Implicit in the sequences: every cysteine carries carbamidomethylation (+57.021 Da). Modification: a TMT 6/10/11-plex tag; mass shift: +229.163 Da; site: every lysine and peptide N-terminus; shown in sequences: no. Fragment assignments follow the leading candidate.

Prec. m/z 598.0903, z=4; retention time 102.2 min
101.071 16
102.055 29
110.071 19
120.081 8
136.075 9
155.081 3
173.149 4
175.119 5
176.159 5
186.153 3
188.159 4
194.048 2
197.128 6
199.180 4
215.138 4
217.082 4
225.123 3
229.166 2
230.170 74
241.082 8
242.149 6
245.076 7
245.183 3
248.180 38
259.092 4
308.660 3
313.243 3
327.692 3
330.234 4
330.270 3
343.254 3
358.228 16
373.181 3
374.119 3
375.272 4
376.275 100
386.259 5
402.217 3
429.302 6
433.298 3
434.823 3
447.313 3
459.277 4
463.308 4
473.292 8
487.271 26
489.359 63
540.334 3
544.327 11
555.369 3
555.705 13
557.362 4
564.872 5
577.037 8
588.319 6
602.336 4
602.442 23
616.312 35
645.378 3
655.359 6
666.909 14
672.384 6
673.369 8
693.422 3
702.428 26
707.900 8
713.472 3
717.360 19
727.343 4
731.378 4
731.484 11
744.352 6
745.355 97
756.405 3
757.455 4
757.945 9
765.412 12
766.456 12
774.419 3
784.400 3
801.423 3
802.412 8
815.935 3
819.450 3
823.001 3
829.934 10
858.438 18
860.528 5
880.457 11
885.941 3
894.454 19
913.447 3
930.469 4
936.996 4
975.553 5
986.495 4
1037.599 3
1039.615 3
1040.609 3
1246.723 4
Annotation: 376.275 [y1], 489.359 [y2], 245.183 [y2++], 602.442 [y3], 731.484 [y4], 860.528 [y5], 975.553 [y6], 666.909 [y7++], 702.428 [y8++], 766.456 [y9++], 823.001 [y10++], 358.228 [b1], 487.271 [b2], 616.312 [b3], 745.355 [b4], 858.438 [b5], 986.495 [b6], 707.900 [b8++], 765.412 [b9++], 829.934 [b10++], 894.454 [b11++], 713.472 [y4-H2O], 693.422 [y8-H2O++], 757.455 [y9-H2O++], 757.945 [y9-NH3++], 727.343 [b4-H2O], 756.405 [b9-H2O++], 885.941 [b11-NH3++], 330.234 [a1], 459.277 [a2], 588.319 [a3], 717.360 [a4], 217.082 [DE-CO internal], 241.082 [EE-H2O internal], 242.149 [LQ internal], 245.076 [DE internal], 259.092 [EE internal], 374.119 [DEE internal], 429.302 [AK internal], 473.292 [KD internal], 544.327 [AKD internal], 557.362 [QAK internal], 602.336 [KDE internal], 672.384 [QAKD internal], 673.369 [AKDE internal], 731.378 [KDEE internal], 101.071 [Imm-Q], 102.055 [Imm-E], 230.170 [intact tag]
Top candidate: QEEELQAKDEELLK
How sure: near certain, 99%
Alternative assignments: none
Mods: only the fixed ones; Monoisotopic mass: 2388.3357 Da; Precursor error: -1.5 ppm; Share of listed intensity explained: 74%; Backbone bonds with an ion: 13 of 13; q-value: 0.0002; Source protein: Myosin-10 (Myh10, Q61879); Organism: Mus musculus; Order not fixed by the main ion series: none

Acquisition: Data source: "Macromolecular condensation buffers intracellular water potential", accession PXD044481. Sample from Mus musculus. Recorded for this sample: material: primary lung fibroblasts; tmt channels: control, hypoosmotic, hyperosmotic, low temperature, high temperature (duplicates) mixed in one run. Proteolysis: trypsin. These are HCD spectra acquired on Q Exactive.